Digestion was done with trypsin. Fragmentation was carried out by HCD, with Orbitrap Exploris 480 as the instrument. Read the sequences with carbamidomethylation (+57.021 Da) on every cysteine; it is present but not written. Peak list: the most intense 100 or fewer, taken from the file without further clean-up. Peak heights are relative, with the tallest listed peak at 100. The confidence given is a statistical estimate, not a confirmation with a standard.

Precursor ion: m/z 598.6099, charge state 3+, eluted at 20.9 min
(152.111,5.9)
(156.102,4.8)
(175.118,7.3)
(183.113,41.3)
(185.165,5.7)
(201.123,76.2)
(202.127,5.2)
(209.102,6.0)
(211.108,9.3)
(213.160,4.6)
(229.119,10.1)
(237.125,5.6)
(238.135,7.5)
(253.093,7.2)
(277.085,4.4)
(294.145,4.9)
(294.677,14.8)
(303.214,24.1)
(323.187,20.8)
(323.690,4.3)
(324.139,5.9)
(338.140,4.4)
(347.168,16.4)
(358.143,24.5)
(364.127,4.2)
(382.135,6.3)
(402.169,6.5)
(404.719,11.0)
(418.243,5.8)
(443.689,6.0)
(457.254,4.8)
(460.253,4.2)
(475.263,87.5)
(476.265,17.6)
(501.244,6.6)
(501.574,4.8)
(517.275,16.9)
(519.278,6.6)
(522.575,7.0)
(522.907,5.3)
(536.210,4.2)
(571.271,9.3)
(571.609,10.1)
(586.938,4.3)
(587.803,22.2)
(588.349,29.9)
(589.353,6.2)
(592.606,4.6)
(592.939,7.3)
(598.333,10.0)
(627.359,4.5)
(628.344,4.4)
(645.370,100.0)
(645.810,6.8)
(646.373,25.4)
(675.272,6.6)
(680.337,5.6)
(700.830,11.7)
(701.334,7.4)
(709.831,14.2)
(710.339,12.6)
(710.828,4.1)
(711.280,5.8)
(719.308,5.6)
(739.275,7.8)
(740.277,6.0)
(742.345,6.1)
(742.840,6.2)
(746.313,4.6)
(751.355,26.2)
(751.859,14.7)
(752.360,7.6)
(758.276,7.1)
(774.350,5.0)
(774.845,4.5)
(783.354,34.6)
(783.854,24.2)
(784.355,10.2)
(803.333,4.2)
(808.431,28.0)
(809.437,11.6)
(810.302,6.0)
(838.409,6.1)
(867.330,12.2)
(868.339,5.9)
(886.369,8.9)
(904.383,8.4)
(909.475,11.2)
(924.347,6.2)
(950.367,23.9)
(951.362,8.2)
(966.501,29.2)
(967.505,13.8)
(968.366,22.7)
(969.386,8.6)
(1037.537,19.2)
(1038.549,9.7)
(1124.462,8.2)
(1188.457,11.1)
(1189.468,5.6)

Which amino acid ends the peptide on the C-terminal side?
Lysine, written K.

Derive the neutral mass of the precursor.
Using (m/z − 1.00728) × 3, the mass is 1792.808 Da.

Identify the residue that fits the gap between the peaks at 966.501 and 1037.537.
The separation is 71.036, consistent with alanine (A) at residue mass 71.037.

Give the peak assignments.
303.214 [y(2)+] | 152.111 [y(2)++] | 418.243 [y(3)+] | 475.263 [y(4)+] | 238.135 [y(4)++] | 588.349 [y(5)+] | 294.677 [y(5)++] | 645.370 [y(6)+] | 323.187 [y(6)++] | 808.431 [y(7)+] | 404.719 [y(7)++] | 909.475 [y(8)+] | 966.501 [y(9)+] | 1037.537 [y(10)+] | 519.278 [y(10)++] | 587.803 [y(11)++] | 709.831 [y(13)++] | 783.354 [y(14)++] | 522.575 [y(14)+++] | 229.119 [b(2)+] | 746.313 [b(14)++] | 457.254 [y(4)-H2O+] | 627.359 [y(6)-H2O+] | 628.344 [y(6)-NH3+] | 700.830 [y(13)-H2O++] | 751.355 [y(14)-CH4SO++] | 774.350 [y(14)-H2O++] | 211.108 [b(2)-H2O+] | 358.143 [b(3)-H2O+] | 739.275 [b(6)-H2O+] | 810.302 [b(7)-H2O+] | 867.330 [b(8)-H2O+] | 1188.457 [b(11)-H2O+] | 201.123 [a(2)+] | 592.606 [p-H2O+++] | 592.939 [p-NH3+++] | 209.102 [int. HA] | 253.093 [int. DH] | 277.085 [int. M[Oxidation]E] | 364.127 [int. EDH-H2O] | 382.135 [int. EDH] | 202.127 [a(2)+ 13C] | 323.690 [y(6)++ 13C] | 476.265 [y(4)+ 13C] | 522.907 [y(14)+++ 13C] | 589.353 [y(5)+ 13C] | 646.373 [y(6)+ 13C] | 701.334 [y(13)-H2O++ 13C] | 710.339 [y(13)++ 13C] | 740.277 [b(6)-H2O+ 13C] | 751.859 [y(14)-CH4SO++ 13C] | 752.360 [y(14)-CH4SO++ 13C2] | 774.845 [y(14)-H2O++ 13C] | 783.854 [y(14)++ 13C] | 784.355 [y(14)++ 13C2] | 809.437 [y(7)+ 13C] | 868.339 [b(8)-H2O+ 13C] | 967.505 [y(9)+ 13C] | 1038.549 [y(10)+ 13C] | 1189.468 [b(11)-H2O+ 13C]

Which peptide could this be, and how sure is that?
EVM[Oxidation]EDHAGTYGLGDRK
Match probability: 99%